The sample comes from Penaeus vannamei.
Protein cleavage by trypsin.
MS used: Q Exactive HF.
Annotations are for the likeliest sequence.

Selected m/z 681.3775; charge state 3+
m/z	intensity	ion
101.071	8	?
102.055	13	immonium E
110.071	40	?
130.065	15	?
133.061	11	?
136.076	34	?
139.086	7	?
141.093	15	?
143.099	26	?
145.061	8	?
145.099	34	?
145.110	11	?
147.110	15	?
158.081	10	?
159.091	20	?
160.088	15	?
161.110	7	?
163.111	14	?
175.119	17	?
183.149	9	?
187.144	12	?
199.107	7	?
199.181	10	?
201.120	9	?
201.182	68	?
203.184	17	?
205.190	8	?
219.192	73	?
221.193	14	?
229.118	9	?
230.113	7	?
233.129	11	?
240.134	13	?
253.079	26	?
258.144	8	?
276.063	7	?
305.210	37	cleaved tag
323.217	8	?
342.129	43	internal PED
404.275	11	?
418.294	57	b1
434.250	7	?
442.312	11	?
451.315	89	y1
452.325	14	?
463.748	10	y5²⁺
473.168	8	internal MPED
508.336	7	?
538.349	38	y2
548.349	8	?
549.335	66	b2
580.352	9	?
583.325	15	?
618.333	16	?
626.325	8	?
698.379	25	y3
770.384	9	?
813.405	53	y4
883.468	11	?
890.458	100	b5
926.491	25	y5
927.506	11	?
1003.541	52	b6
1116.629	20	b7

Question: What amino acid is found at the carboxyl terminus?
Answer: Lysine (K)

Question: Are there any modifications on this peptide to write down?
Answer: Yes. To be listed: an iTRAQ 8-plex tag on the N-terminus, deamidation on N9, carbamidomethylation on C10 and an iTRAQ 8-plex tag on K12.

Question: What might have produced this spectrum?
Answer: (itraq8)-IMPEDIIIN(deam)C(cam)SK(itraq8) - 0.99

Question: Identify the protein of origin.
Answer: DNA topoisomerase I (C7M84_013307, A0A3R7LZ58), residues 315 to 326.

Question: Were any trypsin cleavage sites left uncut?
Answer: Zero missed sites.

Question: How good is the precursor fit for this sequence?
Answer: Expected m/z 681.3756; deviation +2.8 ppm.